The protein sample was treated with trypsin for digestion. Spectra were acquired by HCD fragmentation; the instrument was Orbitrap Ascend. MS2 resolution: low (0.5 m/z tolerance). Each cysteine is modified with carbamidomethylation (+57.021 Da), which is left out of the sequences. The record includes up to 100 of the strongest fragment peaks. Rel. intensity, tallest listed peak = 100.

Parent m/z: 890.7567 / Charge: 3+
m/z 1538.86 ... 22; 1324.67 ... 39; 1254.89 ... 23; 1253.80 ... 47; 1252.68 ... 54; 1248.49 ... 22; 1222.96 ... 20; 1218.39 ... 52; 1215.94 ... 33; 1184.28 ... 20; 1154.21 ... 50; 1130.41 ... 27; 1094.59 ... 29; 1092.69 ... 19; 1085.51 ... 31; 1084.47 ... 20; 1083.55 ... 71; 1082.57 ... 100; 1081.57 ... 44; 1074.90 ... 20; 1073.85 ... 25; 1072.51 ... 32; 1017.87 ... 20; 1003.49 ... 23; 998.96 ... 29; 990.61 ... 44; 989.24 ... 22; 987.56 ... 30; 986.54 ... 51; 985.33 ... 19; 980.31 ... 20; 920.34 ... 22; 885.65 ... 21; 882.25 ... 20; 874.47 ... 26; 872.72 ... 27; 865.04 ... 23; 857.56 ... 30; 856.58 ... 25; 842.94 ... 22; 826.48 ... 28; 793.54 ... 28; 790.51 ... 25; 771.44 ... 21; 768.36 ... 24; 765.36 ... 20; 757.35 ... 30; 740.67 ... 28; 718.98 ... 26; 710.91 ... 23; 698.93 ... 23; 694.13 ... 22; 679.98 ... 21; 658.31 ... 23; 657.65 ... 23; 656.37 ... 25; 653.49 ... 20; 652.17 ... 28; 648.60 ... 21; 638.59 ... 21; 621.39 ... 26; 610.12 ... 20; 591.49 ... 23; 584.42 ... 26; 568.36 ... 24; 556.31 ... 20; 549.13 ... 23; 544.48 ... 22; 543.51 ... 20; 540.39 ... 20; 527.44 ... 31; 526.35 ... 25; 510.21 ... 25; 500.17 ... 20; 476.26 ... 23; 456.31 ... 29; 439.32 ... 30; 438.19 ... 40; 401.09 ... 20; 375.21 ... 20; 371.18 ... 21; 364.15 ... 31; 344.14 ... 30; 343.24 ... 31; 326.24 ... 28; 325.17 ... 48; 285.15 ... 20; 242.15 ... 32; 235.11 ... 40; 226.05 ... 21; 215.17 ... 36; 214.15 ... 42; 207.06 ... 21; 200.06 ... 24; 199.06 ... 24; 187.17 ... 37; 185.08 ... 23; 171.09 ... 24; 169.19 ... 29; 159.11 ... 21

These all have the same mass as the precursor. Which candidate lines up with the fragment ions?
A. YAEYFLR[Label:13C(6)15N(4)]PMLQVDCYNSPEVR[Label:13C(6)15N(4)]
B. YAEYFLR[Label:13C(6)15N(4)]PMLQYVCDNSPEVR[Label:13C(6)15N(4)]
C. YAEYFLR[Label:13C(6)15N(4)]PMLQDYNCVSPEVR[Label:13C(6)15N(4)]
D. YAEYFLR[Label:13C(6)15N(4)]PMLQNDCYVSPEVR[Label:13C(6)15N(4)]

Candidate B. Matched b and y ions by option: 17 for A, 21 for B, 15 for C and 15 for D.

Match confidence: 0.99
Annotation:
y1	185.08
a2 or y3^2	207.06
b2	235.11
b3	364.15
y4	510.21
y9^2	543.51
b9^2	591.49
b12^2	793.54
y7	826.48
b13^2	842.94
y8	986.54
y8 M+1	987.56
y16^2	998.96
y17^2	1072.51
y9	1085.51
y18^2	1154.21
y19^2	1218.39
y10	1248.49